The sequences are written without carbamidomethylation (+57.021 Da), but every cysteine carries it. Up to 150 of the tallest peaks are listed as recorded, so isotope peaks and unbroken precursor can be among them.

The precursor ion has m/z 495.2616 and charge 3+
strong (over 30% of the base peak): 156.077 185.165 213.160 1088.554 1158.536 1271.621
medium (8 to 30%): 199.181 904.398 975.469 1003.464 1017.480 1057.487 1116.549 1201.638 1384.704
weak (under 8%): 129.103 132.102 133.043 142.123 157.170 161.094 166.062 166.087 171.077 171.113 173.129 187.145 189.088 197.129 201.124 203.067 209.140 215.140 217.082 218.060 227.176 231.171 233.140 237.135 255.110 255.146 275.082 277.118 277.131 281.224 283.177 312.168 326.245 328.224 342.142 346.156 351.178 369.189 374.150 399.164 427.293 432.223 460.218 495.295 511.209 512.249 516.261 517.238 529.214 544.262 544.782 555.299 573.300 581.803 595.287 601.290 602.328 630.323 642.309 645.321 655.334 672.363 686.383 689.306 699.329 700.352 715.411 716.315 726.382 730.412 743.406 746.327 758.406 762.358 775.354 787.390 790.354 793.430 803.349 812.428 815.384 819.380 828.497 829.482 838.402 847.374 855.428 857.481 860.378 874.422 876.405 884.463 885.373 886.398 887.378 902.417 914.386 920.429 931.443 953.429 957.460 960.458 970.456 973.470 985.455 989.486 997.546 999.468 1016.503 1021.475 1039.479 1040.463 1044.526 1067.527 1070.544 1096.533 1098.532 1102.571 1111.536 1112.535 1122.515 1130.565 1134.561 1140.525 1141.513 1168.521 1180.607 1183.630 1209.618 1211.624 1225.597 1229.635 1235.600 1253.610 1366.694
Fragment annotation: 156.08 [y(1)], 255.15 [y(2)], 312.17 [y(3)], 369.19 [y(4)], 642.31 [y(6)], 699.33 [y(7)], 855.43 [y(8)], 970.46 [y(9)], 1057.49 [y(10)], 1158.54 [y(11)], 1271.62 [y(12)], 1384.70 [y(13)], 213.16 [b(2)], 326.25 [b(3)], 427.29 [b(4)], 1229.64 [b(12)], 237.14 [y(2)-H2O], 351.18 [y(4)-H2O], 838.40 [y(8)-NH3], 953.43 [y(9)-NH3], 1039.48 [y(10)-H2O], 1040.46 [y(10)-NH3], 1140.53 [y(11)-H2O], 1141.51 [y(11)-NH3], 1253.61 [y(12)-H2O], 1366.69 [y(13)-H2O], 1211.62 [b(12)-H2O], 185.17 [a(2)], 1201.64 [a(12)], 161.09 [int. TS-CO], 171.08 [int. TS-H2O], 171.11 [int. GL], 187.15 [int. IT-CO], 189.09 [int. TS], 197.13 [int. IT-H2O], 199.18 [int. LI-CO], 203.07 [int. SD], 215.14 [int. IT], 218.06 [int. CG], 227.18 [int. LI], 275.08 [int. CGG], 328.22 [int. LIT], 374.15 [int. CGGV], 460.22 [int. TSDR], 133.04 [immonium C(cam)]
Top candidate: VLITSDRGLCGGVH
ID confidence: 0.99
Modifications: only the fixed ones
Calculated mass: 1482.7613 Da
Error: +1.1 ppm
Cleavages seen: 12 of 13
Protein match: F-ATPase gamma subunit (CELE_Y69A2AR.18, Q95XJ0)
Protein positions: 98-111
Precursor neutral mass: 1482.763 Da
Residues whose order the peaks leave open: L9-C10

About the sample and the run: The biological material was derived from Caenorhabditis elegans. Digestion of the proteins employed chymotrypsin.